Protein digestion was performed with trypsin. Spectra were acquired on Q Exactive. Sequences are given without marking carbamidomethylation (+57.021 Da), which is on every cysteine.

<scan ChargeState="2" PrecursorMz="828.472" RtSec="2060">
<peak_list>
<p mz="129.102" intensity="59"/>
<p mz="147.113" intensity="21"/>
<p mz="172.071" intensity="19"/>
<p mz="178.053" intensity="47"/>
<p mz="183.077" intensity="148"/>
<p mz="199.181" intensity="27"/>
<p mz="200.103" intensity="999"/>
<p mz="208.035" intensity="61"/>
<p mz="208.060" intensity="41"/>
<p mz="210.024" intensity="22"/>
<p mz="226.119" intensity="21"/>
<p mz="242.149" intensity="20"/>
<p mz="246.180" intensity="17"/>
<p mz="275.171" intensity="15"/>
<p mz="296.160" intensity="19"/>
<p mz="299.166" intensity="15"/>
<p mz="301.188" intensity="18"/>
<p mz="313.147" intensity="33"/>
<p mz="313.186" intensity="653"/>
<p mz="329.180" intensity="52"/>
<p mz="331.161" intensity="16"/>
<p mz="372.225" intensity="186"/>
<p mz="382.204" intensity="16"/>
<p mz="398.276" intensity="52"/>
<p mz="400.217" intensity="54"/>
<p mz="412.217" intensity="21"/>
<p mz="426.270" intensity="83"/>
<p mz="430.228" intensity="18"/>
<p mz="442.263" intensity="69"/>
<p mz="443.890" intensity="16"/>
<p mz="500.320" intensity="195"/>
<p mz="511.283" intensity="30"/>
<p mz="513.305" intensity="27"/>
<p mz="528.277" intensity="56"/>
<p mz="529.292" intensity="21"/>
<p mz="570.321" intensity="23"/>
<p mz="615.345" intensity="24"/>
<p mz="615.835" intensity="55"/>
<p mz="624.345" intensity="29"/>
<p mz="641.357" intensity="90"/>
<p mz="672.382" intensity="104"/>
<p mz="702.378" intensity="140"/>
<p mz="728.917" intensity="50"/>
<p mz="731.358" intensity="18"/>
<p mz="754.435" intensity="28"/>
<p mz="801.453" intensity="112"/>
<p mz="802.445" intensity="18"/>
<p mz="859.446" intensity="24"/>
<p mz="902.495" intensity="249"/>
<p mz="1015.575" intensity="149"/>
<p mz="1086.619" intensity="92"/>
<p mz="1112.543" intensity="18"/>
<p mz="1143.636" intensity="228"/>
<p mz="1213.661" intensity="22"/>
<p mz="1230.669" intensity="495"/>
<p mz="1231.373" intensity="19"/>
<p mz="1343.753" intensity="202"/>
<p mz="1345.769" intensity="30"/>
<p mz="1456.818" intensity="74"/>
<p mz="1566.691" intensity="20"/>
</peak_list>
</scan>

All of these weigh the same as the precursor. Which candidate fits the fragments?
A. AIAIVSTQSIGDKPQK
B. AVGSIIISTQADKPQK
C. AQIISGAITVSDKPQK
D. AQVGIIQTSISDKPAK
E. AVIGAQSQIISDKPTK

Final answer: C, AQIISGAITVSDKPQK.

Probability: 99%
Marked peaks: 129.102 is y1-18, 147.113 is y1, 183.077 is b2-17, 200.103 is b2, 226.119 is internal-PQ, 242.149 is internal-QI, 275.171 is y2, 296.160 is b3-17, 313.186 is b3, 329.180 is internal-ISGA, 331.161 is internal-SDK, 372.225 is y3, 398.276 is a4, 426.270 is b4, 430.228 is internal-VSDK, 442.263 is internal-QIIS, 500.320 is y4, 513.305 is b5, 570.321 is b6, 615.345 is y5, 615.835 is y12(2+), 624.345 is b7-17, 641.357 is b7, 672.382 is y13(2+), 702.378 is y6, 728.917 is y14(2+), 754.435 is b8, 801.453 is y7, 902.495 is y8, 1015.575 is y9, 1086.619 is y10, 1143.636 is y11, 1230.669 is y12, 1343.753 is y13, 1456.818 is y14